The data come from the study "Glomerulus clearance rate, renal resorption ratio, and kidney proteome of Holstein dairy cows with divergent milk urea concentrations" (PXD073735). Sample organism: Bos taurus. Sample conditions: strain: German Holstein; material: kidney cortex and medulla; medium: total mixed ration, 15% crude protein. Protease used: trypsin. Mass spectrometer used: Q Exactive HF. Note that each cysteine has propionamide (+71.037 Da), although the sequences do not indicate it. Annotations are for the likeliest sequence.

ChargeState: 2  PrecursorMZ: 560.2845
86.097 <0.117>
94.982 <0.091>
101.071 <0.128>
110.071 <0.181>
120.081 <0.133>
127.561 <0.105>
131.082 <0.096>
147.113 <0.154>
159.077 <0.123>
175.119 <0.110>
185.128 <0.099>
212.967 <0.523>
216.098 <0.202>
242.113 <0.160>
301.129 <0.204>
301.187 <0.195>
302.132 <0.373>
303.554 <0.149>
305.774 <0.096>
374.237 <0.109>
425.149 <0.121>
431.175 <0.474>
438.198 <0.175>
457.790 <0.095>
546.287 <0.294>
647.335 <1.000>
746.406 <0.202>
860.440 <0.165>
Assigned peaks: [(101.071, "Imm-Q"), (131.082, "a2"), (147.113, "y1"), (159.077, "b2"), (242.113, "b3-H2O"), (374.237, "y3"), (546.287, "y5"), (647.335, "y6"), (746.406, "y7"), (860.440, "y8")]
Assignment: GTTNVTGDQVK
Probability: 0.99
Modified residues: none
Chemical formula: C45H78N14O19
Share of listed intensity explained: 41%
Bonds covered: 7 of 10
Cleavage: one end was not made by the enzyme
Stretches of unproven order: G1-T2, G7-D8, Q9-V10